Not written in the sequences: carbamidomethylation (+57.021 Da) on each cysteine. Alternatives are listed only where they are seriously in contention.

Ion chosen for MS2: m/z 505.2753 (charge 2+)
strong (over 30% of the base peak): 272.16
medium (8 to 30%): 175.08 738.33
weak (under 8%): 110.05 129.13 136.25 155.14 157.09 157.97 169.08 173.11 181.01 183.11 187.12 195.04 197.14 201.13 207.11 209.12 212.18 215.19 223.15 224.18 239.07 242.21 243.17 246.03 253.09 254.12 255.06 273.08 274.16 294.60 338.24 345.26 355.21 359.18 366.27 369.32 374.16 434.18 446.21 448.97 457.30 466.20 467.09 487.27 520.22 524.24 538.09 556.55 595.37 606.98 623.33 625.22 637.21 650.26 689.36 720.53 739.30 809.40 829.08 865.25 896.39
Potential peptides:
1. LSATLHDPR (near certain)
Theoretical neutral mass: 1008.5352 Da | Error: +0.8 ppm | Matched intensity: 55% | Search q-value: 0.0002 | Neutral mass: 1008.536 Da
Peak identities: 175.08 is y1 | 524.24 is y4 | 809.40 is y7 | 896.39 is y8 | 623.33 is b6 | 183.11 is b2-H2O | 355.21 is b4-H2O | 173.11 is a2 | 595.37 is a6 | 272.16 is y2 or b3 | 738.33 is y6 or b7 | 110.05 is immonium H

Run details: The peptides result from digestion with trypsin. Data acquired on Orbitrap Fusion Lumos. MS2 resolution: low (0.5 m/z tolerance).